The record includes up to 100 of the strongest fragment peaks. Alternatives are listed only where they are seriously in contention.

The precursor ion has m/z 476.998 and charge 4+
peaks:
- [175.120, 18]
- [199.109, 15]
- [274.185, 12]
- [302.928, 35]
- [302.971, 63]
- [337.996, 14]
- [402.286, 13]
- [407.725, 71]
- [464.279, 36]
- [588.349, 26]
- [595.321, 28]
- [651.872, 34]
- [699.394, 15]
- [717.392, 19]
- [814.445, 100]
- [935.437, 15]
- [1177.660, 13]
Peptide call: MNGKVWDLFPEADKVR
Estimated probability: 90%
Alternative assignments: none found
PTMs: none
Formula: C86H133N23O24S
Calculated mass: 1903.9615 Da
Explained intensity: 55%
Bonds covered: 7 of 15
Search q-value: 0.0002
Measured neutral mass: 1903.963 Da
Order taken from the database: M1-W6, D7-F9, A12-D13
Fragment ions:
  814.445 y7
  407.725 y7^2
  595.321 y10^2
  588.349 y5
  717.392 y6
  175.120 y1
  402.286 y3
  274.185 y2

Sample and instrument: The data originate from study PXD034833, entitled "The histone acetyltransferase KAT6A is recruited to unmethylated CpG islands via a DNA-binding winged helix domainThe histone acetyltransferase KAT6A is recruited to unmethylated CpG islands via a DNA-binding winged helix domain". The analysed material came from Homo sapiens. Experimental condition: strain: HEK293; material: cells; extract: FLAG immunoprecipitation. Protein digestion was performed with trypsin. Instrument used: Q Exactive HF. Fragmentation used: HCD.